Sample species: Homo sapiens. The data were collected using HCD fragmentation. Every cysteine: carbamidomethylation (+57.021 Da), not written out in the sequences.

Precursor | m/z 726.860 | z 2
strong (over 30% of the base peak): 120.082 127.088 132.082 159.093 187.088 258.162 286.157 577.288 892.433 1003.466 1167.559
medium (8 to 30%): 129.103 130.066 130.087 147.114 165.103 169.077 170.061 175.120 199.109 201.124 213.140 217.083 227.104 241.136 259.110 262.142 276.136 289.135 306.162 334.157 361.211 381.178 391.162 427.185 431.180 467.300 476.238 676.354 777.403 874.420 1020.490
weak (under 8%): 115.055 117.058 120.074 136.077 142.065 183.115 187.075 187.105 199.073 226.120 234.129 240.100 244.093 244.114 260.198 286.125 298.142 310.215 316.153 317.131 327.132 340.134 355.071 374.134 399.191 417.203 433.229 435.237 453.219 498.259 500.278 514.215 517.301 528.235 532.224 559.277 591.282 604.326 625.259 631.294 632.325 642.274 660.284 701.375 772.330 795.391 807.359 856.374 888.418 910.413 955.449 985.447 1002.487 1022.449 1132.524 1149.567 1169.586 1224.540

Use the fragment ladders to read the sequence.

In neutral form, the 2+ precursor at m/z 726.860 has a mass of 1451.705 Da.

y series, read from the C-terminus, starting from water plus a proton (19.018):
y1 147.114: +128.096 = K
y2 262.142: +115.028 = D
y3 361.211: +99.069 = V
y4 476.238: +115.027 = D
y5 577.288: +101.050 = T
y6 676.354: +99.066 = V
y7 777.403: +101.049 = T
y8 892.433: +115.030 = D
y9 1020.490: +128.057 = Q
y10 1167.559: +147.069 = F
Taking the last y ion from MH+ leaves 285.15 = a mass that would fit E + R, or V + W

Series: b; read from: N-terminus; start: a proton (1.007):
b2 286.157: +285.150 = a mass that would fit E + R, or V + W
b3 433.229: +147.072 = F

These singly charged ions give only part of the sequence: [gap 285.150]FQDTVTDVDK.

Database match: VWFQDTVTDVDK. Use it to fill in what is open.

285.150: VW, 285.148 by calculation
Its calculated mass is 1451.693 Da, and the precursor gives 1451.705.

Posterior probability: 0.99
Peaks accounted for:
- 147.114: y1
- 262.142: y2
- 361.211: y3
- 476.238: y4
- 577.288: y5
- 676.354: y6
- 777.403: y7
- 892.433: y8
- 1020.490: y9
- 1167.559: y10
- 286.157: b2
- 433.229: b3
- 129.103: y1-H2O
- 130.087: y1-NH3
- 559.277: y5-H2O
- 874.420: y8-H2O
- 1002.487: y9-H2O
- 1003.466: y9-NH3
- 258.162: a2
- 183.115: internal-TV-H2O
- 199.073: internal-DT-H2O
- 201.124: internal-TV
- 217.083: internal-DT
- 244.093: internal-QD
- 276.136: internal-FQ
- 298.142: internal-DTV-H2O
- 306.162: internal-WF-CO
- 316.153: internal-DTV
- 334.157: internal-WF
- 391.162: internal-FQD
- 417.203: internal-DTVT
- 431.180: internal-TDVD
- 120.082: immonium F
- 159.093: immonium W